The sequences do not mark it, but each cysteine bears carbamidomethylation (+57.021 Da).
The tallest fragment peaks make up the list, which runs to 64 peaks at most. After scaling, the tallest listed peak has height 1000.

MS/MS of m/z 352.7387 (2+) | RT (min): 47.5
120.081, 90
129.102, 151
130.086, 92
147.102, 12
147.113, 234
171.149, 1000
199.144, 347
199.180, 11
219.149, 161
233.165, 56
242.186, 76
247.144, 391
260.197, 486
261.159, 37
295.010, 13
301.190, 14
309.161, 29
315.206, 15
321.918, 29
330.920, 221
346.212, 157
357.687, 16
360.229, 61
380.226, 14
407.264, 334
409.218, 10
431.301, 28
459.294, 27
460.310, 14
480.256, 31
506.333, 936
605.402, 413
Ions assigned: 147.11 -> y1, 260.20 -> y2, 407.26 -> y3, 506.33 -> y4, 605.40 -> y5, 199.14 -> b2, 129.10 -> y1-H2O, 130.09 -> y1-NH3, 242.19 -> y2-H2O, 171.15 -> a2, 219.15 -> int(VF-CO), 233.17 -> int(FL-CO), 247.14 -> int(VF), 261.16 -> int(FL), 346.21 -> int(VVF), 360.23 -> int(VFL), 459.29 -> int(VVFL), 120.08 -> imm(F)
Best candidate: VVVFLK, 50% or VVVFIK, 50%

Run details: The sample was taken from Homo sapiens. The peptides come from proteins digested with trypsin. The fragments were produced by HCD.